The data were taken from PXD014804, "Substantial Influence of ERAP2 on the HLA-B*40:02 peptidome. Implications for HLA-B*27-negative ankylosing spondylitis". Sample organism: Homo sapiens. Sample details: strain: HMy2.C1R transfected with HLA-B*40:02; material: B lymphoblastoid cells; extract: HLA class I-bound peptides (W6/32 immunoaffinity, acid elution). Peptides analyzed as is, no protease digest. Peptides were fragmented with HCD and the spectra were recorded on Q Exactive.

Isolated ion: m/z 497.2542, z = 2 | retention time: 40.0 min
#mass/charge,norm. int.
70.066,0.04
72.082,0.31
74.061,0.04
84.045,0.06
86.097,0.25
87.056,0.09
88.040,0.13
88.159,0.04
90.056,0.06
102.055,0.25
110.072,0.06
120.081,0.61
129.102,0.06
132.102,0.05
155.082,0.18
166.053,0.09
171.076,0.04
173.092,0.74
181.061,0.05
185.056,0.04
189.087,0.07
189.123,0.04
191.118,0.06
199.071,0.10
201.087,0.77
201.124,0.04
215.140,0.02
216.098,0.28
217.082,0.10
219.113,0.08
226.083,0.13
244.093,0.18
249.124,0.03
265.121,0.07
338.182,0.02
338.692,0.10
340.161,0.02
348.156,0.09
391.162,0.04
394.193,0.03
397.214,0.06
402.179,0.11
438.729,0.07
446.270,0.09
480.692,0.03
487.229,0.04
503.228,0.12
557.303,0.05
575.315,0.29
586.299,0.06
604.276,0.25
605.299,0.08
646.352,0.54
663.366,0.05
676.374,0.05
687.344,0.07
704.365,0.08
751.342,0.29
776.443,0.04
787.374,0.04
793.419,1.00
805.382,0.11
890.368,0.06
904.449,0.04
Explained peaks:
72.08	immonium V
74.06	immonium T
84.05	immonium E-H2O
90.06	y1
102.06	immonium E
120.08	immonium F
173.09	a2
189.12	y2
191.12	internal FA-CO
201.09	b2
201.12	internal TV
219.11	internal FA
348.16	b3
394.19	b7-H2O++
397.21	y7++
446.27	y4
557.30	y5-H2O
575.32	y5
646.35	y6
787.37	b7-H2O
793.42	y7
805.38	b7
904.45	b8
Putative peptide: AEFAERTVA (confidence 99%)
Mods: none
Formula: C43H68N12O15
Precursor mass error: +1.1 ppm
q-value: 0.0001
Protein match: Tropomyosin alpha-4 chain (TPM4, P67936)
Protein positions: 203-211
Neutral mass: 992.494 Da
Another precursor seems to contribute: NEFTTHVM(ox) [z=2] - y1 166.05, b2 244.09, y2 265.12, b3 391.16, y3 402.18, y4 503.23, y5 604.28, y6 751.34